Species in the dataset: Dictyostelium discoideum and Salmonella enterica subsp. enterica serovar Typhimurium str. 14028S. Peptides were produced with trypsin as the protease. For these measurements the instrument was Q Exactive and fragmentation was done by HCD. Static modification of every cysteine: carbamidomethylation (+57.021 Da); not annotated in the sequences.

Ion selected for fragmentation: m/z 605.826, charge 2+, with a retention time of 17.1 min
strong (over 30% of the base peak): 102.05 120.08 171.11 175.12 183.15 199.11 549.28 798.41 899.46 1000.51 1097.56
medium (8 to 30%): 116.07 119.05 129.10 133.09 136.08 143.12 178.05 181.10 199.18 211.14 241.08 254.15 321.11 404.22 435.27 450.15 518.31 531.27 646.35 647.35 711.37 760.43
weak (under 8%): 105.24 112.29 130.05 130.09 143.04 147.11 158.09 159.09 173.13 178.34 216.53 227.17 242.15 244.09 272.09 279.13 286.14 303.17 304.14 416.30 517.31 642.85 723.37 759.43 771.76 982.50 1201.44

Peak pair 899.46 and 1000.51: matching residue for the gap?
Difference 101.05, in line with threonine (T) (residue mass 101.05).

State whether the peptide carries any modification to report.
No, none to report.

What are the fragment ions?
175.12: y1 +R
435.27: y3 +LF
711.37: y5 +FE
798.41: y6 +S
899.46: y7 +T
1000.51: y8 +T
1097.56: y9 +P
549.28: y9 2+
211.14: b2 +IP
158.09: y1-NH3
982.50: y8-H2O
183.15: a2
171.11: internal PT-CO
181.10: internal PT-H2O
199.11: internal PT
102.05: immonium E
120.08: immonium F

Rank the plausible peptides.
IPTTSFELFR [0.99]

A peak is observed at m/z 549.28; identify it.
m/z 549.28 corresponds to y9 2+, i.e. the last 9 residues (PTTSFELFR), charge 2+.

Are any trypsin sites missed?
No site was missed.